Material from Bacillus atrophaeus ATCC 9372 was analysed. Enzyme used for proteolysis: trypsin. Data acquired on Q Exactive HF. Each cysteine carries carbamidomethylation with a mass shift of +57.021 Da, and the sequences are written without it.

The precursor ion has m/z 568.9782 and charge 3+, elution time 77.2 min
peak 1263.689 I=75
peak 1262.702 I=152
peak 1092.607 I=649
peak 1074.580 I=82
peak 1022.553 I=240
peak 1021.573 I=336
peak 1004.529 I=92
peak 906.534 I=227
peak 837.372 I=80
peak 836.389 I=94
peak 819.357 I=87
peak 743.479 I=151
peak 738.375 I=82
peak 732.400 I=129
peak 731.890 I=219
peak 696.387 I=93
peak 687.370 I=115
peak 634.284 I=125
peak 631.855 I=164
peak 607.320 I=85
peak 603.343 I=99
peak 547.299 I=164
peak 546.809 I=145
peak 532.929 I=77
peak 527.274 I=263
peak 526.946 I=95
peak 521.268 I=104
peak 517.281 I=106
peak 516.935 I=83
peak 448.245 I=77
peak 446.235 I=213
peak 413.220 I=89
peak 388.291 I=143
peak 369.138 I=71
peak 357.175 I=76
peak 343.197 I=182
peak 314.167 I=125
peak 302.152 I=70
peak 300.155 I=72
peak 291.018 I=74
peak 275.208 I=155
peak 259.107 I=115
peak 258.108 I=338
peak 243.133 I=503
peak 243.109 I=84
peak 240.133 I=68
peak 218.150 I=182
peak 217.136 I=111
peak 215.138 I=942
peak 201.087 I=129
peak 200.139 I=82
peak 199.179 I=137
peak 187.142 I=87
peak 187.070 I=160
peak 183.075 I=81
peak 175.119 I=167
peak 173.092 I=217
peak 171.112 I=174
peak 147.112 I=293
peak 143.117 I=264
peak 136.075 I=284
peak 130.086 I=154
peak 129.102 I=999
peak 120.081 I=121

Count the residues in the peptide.
15 amino acid residues.

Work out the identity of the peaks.
y1 +K = 147.112 | y2 +K = 275.208 | y3 +I = 388.291 | y6 +NQI = 743.479 | y7 +Y = 906.534 | y8 +D = 1021.573 | y9 +A = 1092.607 | y9^2 = 546.809 | y10^2 +I = 603.343 | y11 +G = 1262.702 | y11^2 = 631.855 | y12^2 +E = 696.387 | y13^2 +A = 731.890 | b2 +IE = 243.133 | b3 +A = 314.167 | y1-H2O = 129.102 | y1-NH3 = 130.086 | y8-NH3 = 1004.529 | y9-H2O = 1074.580 | y12-H2O^2 = 687.370 | a2 = 215.138 | int(GI-CO) = 143.117 | int(GI) = 171.112 | int(EA-CO) = 173.092 | int(EA-H2O) = 183.075 | int(EG) = 187.070 | int(EA) = 201.087 | int(NQ) = 243.109 | int(AEG) = 258.108 | int(EGI) = 300.155 | int(GIAD) = 357.175 | Imm-Y = 136.075

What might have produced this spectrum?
{"IEAEGIADYNQIIKK": "secure, 99%"}

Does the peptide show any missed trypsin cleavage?
Cleavage was missed after K14, for a total of 1.